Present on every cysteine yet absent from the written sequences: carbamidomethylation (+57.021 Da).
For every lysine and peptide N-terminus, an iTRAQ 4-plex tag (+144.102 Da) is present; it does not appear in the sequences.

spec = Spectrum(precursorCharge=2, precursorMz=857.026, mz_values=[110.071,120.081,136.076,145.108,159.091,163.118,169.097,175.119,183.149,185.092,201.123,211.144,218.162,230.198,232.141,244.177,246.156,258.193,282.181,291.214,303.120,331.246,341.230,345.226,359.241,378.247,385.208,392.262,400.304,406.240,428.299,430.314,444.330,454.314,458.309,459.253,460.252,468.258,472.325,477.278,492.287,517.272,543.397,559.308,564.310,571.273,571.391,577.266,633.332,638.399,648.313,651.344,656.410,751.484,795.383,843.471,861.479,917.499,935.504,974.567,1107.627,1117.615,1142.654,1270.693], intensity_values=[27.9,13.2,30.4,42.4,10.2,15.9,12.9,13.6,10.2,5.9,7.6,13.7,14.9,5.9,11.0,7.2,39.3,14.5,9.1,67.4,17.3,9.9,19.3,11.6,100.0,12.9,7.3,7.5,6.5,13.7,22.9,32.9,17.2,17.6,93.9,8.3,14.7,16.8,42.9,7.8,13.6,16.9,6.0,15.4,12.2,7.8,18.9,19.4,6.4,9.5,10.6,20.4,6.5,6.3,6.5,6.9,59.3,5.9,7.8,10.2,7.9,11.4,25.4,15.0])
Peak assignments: 145.108 [tag ion], 169.097 [int. PA], 183.149 [int. LP-CO], 201.123 [int. LS], 211.144 [int. LP], 218.162 [a1], 246.156 [b1], 282.181 [int. LPA], 291.214 [y1], 331.246 [a2], 341.230 [b2-H2O], 359.241 [b2], 385.208 [int. PLSS], 406.240 [y2], 430.314 [a3], 458.309 [b3], 460.252 [y3-NH3], 477.278 [y3], 543.397 [a4], 564.310 [y4], 571.273 [int. PLSSAD], 571.391 [b4], 633.332 [y5-H2O], 651.344 [y5], 843.471 [y7-H2O], 861.479 [y7], 974.567 [y8], 1142.654 [y10]
Proposed sequence: TLVLPALPLSSADK [99%]
PTMs: only the fixed ones
Formula: C73[13C]6H137N17[15N]2O22
Calculated monoisotopic mass: 1712.0328 Da
Share of listed intensity explained: 59%
Organism: Mus musculus
Observed mass: 1712.037 Da
Residues whose order the peaks leave open: P5-A6, P8-L9

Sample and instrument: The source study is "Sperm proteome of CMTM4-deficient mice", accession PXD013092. Sampled organism(s): Mus musculus. Pooled sperm proteins reduced with DTT, alkylated with iodoacetamide, trypsin digested overnight, iTRAQ labelled; analysed on a Q Exactive. enzyme=trypsin. Recorded on Q Exactive.